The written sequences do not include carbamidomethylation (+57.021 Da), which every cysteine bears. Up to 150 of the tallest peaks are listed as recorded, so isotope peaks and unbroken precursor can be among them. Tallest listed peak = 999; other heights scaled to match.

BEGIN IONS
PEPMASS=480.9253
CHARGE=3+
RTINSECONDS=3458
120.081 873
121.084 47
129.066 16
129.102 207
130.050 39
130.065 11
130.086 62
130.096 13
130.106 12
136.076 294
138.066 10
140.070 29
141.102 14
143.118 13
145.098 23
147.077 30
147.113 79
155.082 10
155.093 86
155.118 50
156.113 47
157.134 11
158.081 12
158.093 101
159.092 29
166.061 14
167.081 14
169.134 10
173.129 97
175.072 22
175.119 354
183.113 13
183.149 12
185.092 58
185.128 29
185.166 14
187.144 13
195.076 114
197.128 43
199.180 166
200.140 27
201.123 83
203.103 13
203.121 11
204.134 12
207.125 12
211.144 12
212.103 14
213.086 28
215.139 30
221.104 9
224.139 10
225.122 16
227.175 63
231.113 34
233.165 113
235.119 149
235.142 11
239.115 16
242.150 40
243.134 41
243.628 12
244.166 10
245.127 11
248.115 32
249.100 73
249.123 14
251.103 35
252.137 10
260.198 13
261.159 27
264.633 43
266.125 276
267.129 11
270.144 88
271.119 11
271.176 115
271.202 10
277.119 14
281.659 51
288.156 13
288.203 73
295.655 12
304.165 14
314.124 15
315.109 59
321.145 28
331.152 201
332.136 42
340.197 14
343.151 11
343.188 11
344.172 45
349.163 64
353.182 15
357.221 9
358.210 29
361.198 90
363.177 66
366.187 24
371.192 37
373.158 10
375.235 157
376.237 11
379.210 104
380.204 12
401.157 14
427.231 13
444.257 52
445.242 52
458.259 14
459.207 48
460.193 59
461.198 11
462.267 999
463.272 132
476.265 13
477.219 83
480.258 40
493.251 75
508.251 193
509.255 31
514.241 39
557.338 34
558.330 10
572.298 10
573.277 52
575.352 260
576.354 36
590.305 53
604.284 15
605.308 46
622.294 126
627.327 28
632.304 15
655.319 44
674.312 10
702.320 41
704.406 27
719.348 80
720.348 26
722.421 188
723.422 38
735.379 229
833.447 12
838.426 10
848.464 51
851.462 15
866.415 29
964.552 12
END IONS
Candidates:
1. NPHQLEFISSIR | secure
Elemental formula: C64H101N19O19; Monoisotopic mass: 1439.7521 Da; Precursor mass error: +1.4 ppm; Bonds covered: 10 of 11; From protein: PhoH-like protein (TDE_1240, Q73NB5); Location: 99-110; Observed mass: 1439.754 Da; Order not shown by the fragments: N1-P2
Annotated peaks:
imm(F)	120.08
imm(F) 13C	121.08
internal SS-28	147.08
y1-17	158.09
internal IS-28	173.13
internal SS	175.07
y1	175.12
internal IS-18	183.11
b2-17	195.08
internal IS	201.12
internal PH-28	207.13
b2	212.10
internal LE-28	215.14
internal LE-18	225.12
internal FI-28	233.17
internal PH	235.12
b4(2+)	239.12
internal QL	242.15
internal LE	243.13
internal EF-28	249.12
internal FI	261.16
internal HQ	266.13
internal HQ 13C	267.13
internal ISS-18	270.14
y2-17	271.18
internal EF	277.12
internal ISS	288.16
y2	288.20
b5(2+)	295.66
b3-18	331.15
b3-17	332.14
b3	349.16
internal QLE-18	353.18
y3-18	357.22
y3-17	358.21
internal PHQ	363.18
internal QLE	371.19
y3	375.24
y3 13C	376.24
internal HQL	379.21
y4-18	444.26
y4-17	445.24
b4-18	459.21
b4-17	460.19
b4-17 13C	461.20
y4	462.27
y4 13C	463.27
internal PHQL	476.27
b4	477.22
internal HQLE	508.25
internal HQLE 13C	509.26
y5-18	557.34
y5-17	558.33
b5-18	572.30
b5-17	573.28
y5	575.35
y5 13C	576.35
b5	590.31
internal PHQLE	605.31
b6-17	702.32
y6-18	704.41
b6	719.35
b6 13C	720.35
y6	722.42
y6 13C	723.42
y7-18	833.45
a7	838.43
y7	851.46
b7	866.42
y8	964.55

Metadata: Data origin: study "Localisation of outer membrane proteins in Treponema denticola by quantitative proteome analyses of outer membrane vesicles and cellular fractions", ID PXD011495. Species of origin: Treponema denticola ATCC 35405. Experimental condition: strain: ATCC 35405. The digest was prepared with trypsin. Instrument = Q Exactive.